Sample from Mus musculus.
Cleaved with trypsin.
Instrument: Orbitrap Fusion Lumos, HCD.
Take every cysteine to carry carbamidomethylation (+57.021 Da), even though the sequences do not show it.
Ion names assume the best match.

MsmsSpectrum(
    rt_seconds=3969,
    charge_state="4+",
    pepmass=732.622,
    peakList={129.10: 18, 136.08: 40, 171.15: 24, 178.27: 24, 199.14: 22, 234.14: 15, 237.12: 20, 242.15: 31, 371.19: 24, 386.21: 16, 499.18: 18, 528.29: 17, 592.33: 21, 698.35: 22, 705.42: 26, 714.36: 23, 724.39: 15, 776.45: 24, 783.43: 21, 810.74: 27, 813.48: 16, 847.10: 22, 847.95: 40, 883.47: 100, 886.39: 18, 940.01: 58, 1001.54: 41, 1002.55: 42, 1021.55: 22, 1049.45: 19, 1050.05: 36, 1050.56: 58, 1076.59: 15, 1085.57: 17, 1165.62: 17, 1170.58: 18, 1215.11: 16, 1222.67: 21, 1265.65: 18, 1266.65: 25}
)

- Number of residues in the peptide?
  It contains 28 residues.

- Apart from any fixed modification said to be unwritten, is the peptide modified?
  No modifications to list.

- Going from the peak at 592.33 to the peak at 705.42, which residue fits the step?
  Here the gap is 113.09, a match for leucine or isoleucine (L/I) with its residue mass of 113.08.

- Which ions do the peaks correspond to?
  y2 +SK = 234.14, y5 +TKE = 592.33, y6 +L = 705.42, y7 +A = 776.45, y11 = 1222.67, y14²⁺ +SQK = 783.43, y15²⁺ +E = 847.95, y16²⁺ +A = 883.47, y17²⁺ +L = 940.01, y18²⁺ +Y = 1021.55, y19²⁺ +G = 1050.05, y20²⁺ +A = 1085.57, y23²⁺ +GSD = 1215.11, b3 +AGL = 242.15, b4 +E = 371.19, b10 = 886.39, b11 +Y = 1049.45, y1-H2O = 129.10, y9-NH3 = 1001.54, imm. Y = 136.08, y9-NH3 M+1 = 1002.55

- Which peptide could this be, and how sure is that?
  AGLEQGSDAGYLAESQKFGELALTKESK, probability 99%

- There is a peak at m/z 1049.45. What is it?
  m/z 1049.45 is b11: the first 11 residues (AGLEQGSDAGY), charge 1+.